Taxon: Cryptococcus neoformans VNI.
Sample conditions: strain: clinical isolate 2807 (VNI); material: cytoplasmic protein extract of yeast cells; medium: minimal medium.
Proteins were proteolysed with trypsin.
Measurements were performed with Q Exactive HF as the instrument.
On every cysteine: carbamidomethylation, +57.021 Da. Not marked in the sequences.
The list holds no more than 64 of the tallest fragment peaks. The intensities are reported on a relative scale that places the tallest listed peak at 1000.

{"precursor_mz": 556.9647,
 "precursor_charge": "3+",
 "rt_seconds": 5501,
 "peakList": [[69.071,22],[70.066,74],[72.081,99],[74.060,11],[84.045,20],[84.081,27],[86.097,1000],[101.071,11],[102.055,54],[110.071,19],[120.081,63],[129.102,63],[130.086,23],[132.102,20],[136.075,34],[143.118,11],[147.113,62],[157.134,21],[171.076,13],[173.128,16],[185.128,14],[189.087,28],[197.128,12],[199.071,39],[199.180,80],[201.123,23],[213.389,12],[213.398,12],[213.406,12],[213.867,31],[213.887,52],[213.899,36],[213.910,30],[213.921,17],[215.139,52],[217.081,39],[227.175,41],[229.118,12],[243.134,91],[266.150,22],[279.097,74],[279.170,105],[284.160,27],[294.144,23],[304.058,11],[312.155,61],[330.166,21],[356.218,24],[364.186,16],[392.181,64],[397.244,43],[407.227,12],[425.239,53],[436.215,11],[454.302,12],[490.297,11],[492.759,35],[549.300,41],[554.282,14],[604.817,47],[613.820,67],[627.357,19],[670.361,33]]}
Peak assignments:
147.113,y_1 +K
74.060,y_1++
490.297,y_5
627.357,y_6 +H
436.215,y_8++ +ED
492.759,y_9++ +L
549.300,y_10++ +L
613.820,y_11++ +E
670.361,y_12++ +I
217.081,b_2 +ES
330.166,b_3 +I
129.102,y_1-H2O
130.086,y_1-NH3
604.817,y_11-H2O++
199.071,b_2-H2O
312.155,b_3-H2O
425.239,b_4-H2O
554.282,b_5-H2O
102.055,a_1
189.087,a_2
173.128,internal SI-CO
199.180,internal II-CO
201.123,internal SI
215.139,internal IE-CO
227.175,internal II
243.134,internal IE
356.218,internal IIE
84.045,E-H2O immonium
84.081,K-NH3 immonium
86.097,L/I immonium
110.071,H immonium
Peptide call: ESIIELLEDHASGKK, 99%
PTMs: none
Chemical formula: C72H121N19O26
Monoisotopic mass: 1667.8730 Da
Precursor error: -0.4 ppm
Matched intensity: 68%
Source protein: Branched-chain-amino-acid transaminase (CNAG_05664, J9W4B8)
Location: 277-291
Taxon: Cryptococcus neoformans
Neutral mass: 1667.872 Da
Order not shown by the fragments: E1-S2, E8-D9, A11-K14